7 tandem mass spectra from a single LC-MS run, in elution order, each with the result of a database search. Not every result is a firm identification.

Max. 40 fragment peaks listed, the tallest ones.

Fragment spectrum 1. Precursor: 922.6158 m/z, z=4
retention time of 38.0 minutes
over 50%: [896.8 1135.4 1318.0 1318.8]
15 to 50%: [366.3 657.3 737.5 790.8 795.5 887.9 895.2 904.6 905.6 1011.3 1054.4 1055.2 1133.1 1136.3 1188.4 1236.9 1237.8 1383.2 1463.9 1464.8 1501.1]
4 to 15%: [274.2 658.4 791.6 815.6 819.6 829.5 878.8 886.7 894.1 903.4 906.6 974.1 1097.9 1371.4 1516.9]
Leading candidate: no confident match

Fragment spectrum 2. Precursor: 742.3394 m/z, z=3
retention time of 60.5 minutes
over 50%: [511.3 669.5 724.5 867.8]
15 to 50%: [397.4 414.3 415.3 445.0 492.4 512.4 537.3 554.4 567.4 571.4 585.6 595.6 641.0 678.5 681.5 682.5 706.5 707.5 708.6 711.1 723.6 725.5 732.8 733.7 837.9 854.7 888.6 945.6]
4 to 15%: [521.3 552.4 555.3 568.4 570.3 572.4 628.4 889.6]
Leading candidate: no confident match

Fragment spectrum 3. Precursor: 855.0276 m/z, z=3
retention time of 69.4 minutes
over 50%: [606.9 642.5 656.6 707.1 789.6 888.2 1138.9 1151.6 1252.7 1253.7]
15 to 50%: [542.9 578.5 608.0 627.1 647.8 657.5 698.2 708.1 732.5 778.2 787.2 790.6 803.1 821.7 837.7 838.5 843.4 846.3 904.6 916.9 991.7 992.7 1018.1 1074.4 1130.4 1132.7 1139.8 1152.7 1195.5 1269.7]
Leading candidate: HYC(pam)NHNEDAGVTC(cam)SDGSDLELR (0.65)
Annotated peaks:
732.5 y6
789.6 y7
904.6 y8
991.7 y9
1151.6 y10
1252.7 y11
627.1 y11^2
542.9 b8^2
578.5 b9^2
606.9 b10^2
656.6 b11^2
707.1 b12^2
787.2 b13^2
888.2 b15^2
1074.4 b19^2
1138.9 b20^2
821.7 b14-H2O^2
790.6 y7 isotope
992.7 y9 isotope
1152.7 y10 isotope

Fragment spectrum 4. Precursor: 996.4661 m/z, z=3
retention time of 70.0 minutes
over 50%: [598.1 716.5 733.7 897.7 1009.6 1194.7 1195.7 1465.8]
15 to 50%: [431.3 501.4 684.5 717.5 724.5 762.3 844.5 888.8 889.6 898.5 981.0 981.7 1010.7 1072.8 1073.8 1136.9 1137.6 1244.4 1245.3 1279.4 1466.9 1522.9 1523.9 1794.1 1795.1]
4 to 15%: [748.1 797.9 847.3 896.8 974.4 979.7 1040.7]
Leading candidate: GDRGDP(ox)GPAGLP(ox)GSQGAP(ox)GTPGPVGAP(ox)GDAGQR (0.35)
Annotated peaks:
431.3 y4
716.5 y7
844.5 y9
1040.7 y11
1194.7 y13
598.1 y13^2
733.7 y16^2
1244.4 y28^2
501.4 b5
1009.6 b11
1522.9 b17
762.3 b17^2
847.3 b19^2
897.7 b20^2
974.4 b22^2
1072.8 b24^2
1136.9 b26^2
1279.4 b29^2
724.5 y16-H2O^2
888.8 b20-H2O^2
1465.8 y16 or y32^2
717.5 y7 isotope
1010.7 b11 isotope
1195.7 y13 isotope
1523.9 b17 isotope

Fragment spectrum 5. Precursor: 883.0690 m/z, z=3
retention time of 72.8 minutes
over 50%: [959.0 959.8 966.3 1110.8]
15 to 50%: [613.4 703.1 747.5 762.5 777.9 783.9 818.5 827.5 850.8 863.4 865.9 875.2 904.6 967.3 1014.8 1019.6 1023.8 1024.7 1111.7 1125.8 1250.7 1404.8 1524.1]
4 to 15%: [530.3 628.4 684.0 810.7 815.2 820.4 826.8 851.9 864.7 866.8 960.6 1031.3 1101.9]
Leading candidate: VAEQC(cam)E(me)PAESQPEALSEKEDVC(cam)K (0.20); or VAE(me)QC(cam)EPAESQPEALSEKEDVC(cam)K (0.15)
Positional isomers that this scan does not fully resolve.
Annotated peaks (first sequence):
1404.8 y12
703.1 y12^2
810.7 y14^2
875.2 y15^2
959.0 y17^2
1110.8 y19^2
827.5 b15^2
865.9 y15-H2O^2
613.4 b11-H2O^2
818.5 b15-H2O^2

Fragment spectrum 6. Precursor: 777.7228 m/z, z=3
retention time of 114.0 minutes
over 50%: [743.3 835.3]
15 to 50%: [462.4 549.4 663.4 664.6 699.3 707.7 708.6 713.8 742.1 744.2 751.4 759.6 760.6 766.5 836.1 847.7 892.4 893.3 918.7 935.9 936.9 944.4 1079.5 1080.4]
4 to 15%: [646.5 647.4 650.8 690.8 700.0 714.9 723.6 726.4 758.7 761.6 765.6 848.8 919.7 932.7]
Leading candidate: DKAPGQLEC(cam)ETAIAALNSC(pam)LR (0.40)
Annotated peaks:
462.4 y3
549.4 y4
663.4 y5
918.7 y8
650.8 b12^2
707.7 b13^2
743.3 b14^2
835.3 b16^2
892.4 b17^2
935.9 b18^2
1079.5 b20^2
646.5 y5-NH3
664.6 y5 isotope

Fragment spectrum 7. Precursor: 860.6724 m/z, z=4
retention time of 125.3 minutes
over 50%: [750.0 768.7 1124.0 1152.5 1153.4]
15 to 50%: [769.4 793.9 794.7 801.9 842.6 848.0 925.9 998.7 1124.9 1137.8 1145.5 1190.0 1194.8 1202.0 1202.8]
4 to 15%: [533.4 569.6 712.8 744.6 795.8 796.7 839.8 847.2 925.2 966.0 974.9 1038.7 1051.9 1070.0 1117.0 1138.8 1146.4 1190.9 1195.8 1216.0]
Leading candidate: no reliable match

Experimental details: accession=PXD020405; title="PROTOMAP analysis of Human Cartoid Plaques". Sample from Homo sapiens. The sample: material: carotid atherosclerotic plaque tissue; clinical group: carotid atherosclerosis; method: SDS-PAGE in-gel tryptic digest, label-free LC-MS/MS; fraction: gel band 3. The proteins were cleaved with trypsin. MS2 fragmentation method: CID. Fragment m/z values are accurate only to about 0.5.